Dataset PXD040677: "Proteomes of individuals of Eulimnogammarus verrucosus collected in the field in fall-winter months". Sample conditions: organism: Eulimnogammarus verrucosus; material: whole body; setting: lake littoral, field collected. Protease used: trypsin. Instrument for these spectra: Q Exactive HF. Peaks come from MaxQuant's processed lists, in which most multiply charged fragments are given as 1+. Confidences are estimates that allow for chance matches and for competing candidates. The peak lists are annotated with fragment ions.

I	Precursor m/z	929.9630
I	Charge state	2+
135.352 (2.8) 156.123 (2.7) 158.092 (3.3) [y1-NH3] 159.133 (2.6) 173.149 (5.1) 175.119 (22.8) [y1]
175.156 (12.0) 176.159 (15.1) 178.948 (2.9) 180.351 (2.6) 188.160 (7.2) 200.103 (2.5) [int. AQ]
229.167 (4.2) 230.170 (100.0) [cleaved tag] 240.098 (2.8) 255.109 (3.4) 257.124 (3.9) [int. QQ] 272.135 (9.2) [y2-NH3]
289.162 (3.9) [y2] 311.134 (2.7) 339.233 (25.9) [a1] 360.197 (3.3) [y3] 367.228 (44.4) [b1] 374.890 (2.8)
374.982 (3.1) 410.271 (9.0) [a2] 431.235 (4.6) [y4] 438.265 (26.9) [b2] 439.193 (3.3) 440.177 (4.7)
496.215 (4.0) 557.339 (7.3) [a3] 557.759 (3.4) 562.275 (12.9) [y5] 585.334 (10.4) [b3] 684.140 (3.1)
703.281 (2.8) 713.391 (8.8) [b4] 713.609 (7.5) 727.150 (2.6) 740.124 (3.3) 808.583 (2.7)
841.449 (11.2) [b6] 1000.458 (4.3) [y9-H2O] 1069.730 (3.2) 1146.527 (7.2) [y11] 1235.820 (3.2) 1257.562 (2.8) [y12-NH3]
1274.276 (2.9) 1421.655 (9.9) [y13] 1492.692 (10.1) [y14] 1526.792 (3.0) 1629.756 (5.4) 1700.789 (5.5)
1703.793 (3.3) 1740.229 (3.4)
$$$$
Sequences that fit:
1) (tmt)-HAFQGAQQAEMAANR (prob. 0.99)
Chemical formula: C75[13C]4H124N25[15N]O24S
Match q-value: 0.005
Observed mass: 1857.911 Da
Peptide ends: one end was not made by the enzyme
Order not fixed by the main ion series: G5-A6, Q7-E10